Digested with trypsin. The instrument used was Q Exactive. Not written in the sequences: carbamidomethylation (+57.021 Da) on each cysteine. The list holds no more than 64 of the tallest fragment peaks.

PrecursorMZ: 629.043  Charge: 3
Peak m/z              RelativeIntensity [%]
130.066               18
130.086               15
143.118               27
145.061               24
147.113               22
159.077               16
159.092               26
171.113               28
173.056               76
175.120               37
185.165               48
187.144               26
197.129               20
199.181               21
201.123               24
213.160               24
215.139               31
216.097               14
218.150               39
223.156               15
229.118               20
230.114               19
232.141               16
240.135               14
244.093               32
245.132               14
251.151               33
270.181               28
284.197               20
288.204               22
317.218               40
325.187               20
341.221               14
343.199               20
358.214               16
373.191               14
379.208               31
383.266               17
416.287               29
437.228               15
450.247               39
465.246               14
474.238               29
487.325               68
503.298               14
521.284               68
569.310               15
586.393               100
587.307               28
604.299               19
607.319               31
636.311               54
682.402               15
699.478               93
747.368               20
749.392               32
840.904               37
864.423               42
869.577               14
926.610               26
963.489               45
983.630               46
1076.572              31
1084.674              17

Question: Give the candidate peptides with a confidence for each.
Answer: LTQMLLTTGGGLLVAVVAK [secure, 99%]

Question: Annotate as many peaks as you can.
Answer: y1 147.11 | y2 218.15 | y3 317.22 | y4 416.29 | y5 487.33 | y6 586.39 | y7 699.48 | y9 869.58 | y10 926.61 | y11 983.63 | y12 1084.67 | b2 215.14 | b3 343.20 | b4 474.24 | y1-NH3 130.09 | y2-NH3 201.12 | b2-H2O 197.13 | b3-H2O 325.19 | b5-H2O 569.31 | b6-H2O 682.40 | a2 187.14 | int. TGG 216.10 | int. VAV 270.18 | int. GLL 284.20 | int. GGLL 341.22 | int. MLL 358.21 | int. QML 373.19 | int. GLLV 383.27
Looks chimeric with: DGAEWIHLVDLDAAFGR/3 at m/z 628.98, with b2 173.06 | y1 175.12 | y2 232.14 | b3 244.09 | y3 379.21 | y4 450.25 | y5 521.28 | y6 636.31 | y7 749.39 | y8 864.42 | y9 963.49 | y10 1076.57